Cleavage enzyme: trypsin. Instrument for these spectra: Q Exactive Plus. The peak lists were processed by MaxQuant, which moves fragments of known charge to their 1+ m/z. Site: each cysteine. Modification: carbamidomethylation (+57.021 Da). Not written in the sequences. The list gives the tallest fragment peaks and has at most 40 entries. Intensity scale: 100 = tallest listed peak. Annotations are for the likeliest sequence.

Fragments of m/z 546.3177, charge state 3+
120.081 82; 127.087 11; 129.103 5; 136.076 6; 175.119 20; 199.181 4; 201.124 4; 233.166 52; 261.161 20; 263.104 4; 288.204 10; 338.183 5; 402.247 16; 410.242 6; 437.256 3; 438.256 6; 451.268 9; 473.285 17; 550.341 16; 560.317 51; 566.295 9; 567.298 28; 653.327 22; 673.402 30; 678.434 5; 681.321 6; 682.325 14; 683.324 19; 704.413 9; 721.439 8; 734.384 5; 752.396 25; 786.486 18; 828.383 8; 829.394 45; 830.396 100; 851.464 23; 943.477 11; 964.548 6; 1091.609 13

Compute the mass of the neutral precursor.
It is 1635.931 Da, since (m/z − 1.00728) × 3 gives that value.

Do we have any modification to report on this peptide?
No, nothing to report.

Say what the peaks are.
175.119,y1 +R
402.247,y4 +GVA
473.285,y5 +A
560.317,y6 +S
673.402,y7 +I
786.486,y8 +L
410.242,b4
653.327,b7 +GAD
752.396,b8 +V
851.464,b9 +V
964.548,b10 +L
734.384,b8-H2O

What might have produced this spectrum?
PALQGADVVLISAGVAR (prob. 99%)

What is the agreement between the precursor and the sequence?
Theory gives m/z 546.3175; the error is then +0.3 ppm.

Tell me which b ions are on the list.
b4, b7, b8, b9 and b10.